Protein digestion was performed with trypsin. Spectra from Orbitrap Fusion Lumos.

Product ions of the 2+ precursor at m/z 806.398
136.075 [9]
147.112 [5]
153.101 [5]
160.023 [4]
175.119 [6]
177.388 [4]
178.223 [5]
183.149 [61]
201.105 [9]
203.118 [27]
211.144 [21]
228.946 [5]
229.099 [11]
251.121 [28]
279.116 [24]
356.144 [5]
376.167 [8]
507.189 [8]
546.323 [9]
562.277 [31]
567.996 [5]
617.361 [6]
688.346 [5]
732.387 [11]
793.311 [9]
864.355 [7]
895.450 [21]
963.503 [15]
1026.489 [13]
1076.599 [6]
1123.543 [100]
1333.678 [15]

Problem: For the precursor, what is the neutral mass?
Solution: 1610.781 Da; that is (m/z − 1.00728) times 2.

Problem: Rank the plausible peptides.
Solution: FMPIPMYDASQALK [99%]

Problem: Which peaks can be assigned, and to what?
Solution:
136.075  Imm-Y
147.112  y1
183.149  int. PI-CO
201.105  int. MP-CO
211.144  int. PI
229.099  int. MP
251.121  a2
279.116  b2
376.167  b3
507.189  int. PMYD
546.323  y5
562.277  y10 2+
617.361  y6
732.387  y7
895.450  y8
1026.489  y9
1123.543  y10
1333.678  y12

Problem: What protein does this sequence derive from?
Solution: F-actin-uncapping protein LRRC16A (CARMIL1, Q5VZK9), residues 631 to 644.

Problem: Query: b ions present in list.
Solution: b2 and b3.

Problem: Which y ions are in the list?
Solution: y1, y5, y6, y7, y8, y9, y10 and y12.

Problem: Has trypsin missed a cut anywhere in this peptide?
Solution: None present.